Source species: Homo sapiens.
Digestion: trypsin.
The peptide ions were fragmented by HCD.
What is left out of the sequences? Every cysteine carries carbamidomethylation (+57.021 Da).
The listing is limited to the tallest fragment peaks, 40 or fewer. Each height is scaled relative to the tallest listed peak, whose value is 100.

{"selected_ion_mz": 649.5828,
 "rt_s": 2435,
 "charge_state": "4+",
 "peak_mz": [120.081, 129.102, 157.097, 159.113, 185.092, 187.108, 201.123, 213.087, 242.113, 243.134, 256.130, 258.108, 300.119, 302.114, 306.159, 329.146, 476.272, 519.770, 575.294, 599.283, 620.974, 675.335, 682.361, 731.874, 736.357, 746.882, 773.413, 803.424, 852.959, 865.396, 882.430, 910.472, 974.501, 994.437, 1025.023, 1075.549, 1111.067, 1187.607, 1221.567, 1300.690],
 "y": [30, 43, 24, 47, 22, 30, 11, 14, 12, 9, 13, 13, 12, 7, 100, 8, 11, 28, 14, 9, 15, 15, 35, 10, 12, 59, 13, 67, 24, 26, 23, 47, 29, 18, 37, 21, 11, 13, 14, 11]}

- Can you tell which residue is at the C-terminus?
  Arginine, i.e. R.

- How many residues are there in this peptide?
  Its length is 23 residues.

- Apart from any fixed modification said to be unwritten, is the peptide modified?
  No modification to report.

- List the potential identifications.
  1. VSSTATTQDVIETLAEKFRPDMR - 99%

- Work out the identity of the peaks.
  120.08 Imm-F, 159.11 a2, 185.09 int. PD-CO, 187.11 b2, 213.09 int. PD, 243.13 int. IE, 256.13 b3-H2O, 306.16 y2, 575.29 y9^2+, 682.36 y11^2+, 746.88 y12^2+, 803.42 y13^2+, 852.96 y14^2+, 910.47 y15^2+, 974.50 y16^2+, 1025.02 y17^2+, 1075.55 y18^2+, 1111.07 y19^2+

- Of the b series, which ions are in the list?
  b2.

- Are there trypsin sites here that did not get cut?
  1 skipped, after K17.